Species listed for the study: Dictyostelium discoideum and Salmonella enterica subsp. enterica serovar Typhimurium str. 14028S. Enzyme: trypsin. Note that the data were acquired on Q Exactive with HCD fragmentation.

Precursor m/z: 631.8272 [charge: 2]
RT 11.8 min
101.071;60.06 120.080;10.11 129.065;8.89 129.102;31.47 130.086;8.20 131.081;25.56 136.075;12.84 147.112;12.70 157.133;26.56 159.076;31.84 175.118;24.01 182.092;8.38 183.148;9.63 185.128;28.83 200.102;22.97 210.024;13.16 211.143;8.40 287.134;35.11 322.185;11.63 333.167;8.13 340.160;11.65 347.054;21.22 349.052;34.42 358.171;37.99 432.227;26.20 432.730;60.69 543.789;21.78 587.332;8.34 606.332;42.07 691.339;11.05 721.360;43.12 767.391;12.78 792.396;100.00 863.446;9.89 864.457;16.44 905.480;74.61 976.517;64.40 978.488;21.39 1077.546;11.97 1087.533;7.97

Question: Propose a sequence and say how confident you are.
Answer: SAQALADNAVFR (99%)

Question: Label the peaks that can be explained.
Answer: 101.071 [immonium Q], 120.080 [immonium F], 131.081 [a2], 157.133 [internal AL-28], 159.076 [b2], 175.118 [y1], 185.128 [internal AL], 200.102 [internal AQ], 287.134 [b3], 322.185 [y2], 340.160 [b4-18], 358.171 [b4], 543.789 [y10-18^2+], 606.332 [y5], 721.360 [y6], 792.396 [y7], 905.480 [y8], 976.517 [y9]

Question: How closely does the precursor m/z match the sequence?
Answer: We calculate m/z 631.8280, so the error is -1.3 ppm.

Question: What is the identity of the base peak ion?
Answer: The annotation at m/z 792.396 is y7, which stands for the last 7 residues (ADNAVFR), charge 1+.

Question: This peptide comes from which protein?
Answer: Serine protease K12H4.7 (DDB_G0293014, Q54CF7, Dictyostelium discoideum), residues 144 to 155.

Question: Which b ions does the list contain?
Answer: b2, b3 and b4.